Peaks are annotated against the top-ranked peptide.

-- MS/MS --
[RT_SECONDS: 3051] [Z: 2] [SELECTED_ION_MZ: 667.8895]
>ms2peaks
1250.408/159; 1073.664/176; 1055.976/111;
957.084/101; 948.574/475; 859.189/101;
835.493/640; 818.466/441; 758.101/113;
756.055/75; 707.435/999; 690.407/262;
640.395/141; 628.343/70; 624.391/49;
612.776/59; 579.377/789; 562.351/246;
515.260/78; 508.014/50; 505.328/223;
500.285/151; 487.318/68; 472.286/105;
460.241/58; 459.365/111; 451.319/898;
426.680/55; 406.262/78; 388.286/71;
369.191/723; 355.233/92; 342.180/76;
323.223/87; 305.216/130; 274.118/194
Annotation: 451.319: y1 | 579.377: y2 | 707.435: y3 | 835.493: y4 | 948.574: y5 | 274.118: b2 | 500.285: b4 | 628.343: b5 | 562.351: y2-NH3 | 690.407: y3-NH3 | 818.466: y4-NH3 | 369.191: b3-H2O | 355.233: internal LLQ | 305.216: whole tag
Proposed peptide: WSLLQQQK(tmtpro) [0.99]
Mods: a TMTpro tag on K8
Elemental formula: C55[13C]7H100N14[15N]2O16
Calculated mass: 1333.7679 Da
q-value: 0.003
Taxon: Homo sapiens
Measured neutral mass: 1333.764 Da

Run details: The sample material stems from Homo sapiens. Sample conditions: run type: fraction series; extract: whole proteome (no phospho-enrichment); tmt channels: vehicle (DMSO) or ALK inhibitor (AL1), monoculture or coculture with fibroblasts, 4 replicates each; fraction: 19. For digestion, trypsin was used. Acquisition instrument: Q Exactive.